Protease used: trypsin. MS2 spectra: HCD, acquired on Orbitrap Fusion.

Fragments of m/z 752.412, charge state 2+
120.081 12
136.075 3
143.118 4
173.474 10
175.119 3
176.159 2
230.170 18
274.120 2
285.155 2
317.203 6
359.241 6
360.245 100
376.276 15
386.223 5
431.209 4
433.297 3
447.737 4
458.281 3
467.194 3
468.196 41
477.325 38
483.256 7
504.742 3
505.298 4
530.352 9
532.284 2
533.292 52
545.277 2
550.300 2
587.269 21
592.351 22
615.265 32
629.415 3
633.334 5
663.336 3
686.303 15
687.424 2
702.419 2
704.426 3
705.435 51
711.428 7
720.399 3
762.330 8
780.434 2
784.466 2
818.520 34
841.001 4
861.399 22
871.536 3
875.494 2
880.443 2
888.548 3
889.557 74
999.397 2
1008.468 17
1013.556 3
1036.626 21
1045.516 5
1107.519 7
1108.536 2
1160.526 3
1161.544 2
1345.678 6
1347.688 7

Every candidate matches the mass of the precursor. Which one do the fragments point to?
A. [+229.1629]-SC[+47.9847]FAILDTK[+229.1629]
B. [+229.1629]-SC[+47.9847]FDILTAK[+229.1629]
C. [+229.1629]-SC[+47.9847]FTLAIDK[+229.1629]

The peptide is [+229.1629]-SC[+47.9847]FAILDTK[+229.1629] (A).

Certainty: highly likely
Annotated peaks: 120.08 -> imm(F), 230.17 -> intact tag, 317.20 -> b1, 376.28 -> y1, 468.20 -> b2, 477.33 -> y2, 587.27 -> a3, 592.35 -> y3, 615.27 -> b3, 686.30 -> b4, 687.42 -> y4-H2O, 705.44 -> y4, 818.52 -> y5, 889.56 -> y6, 1036.63 -> y7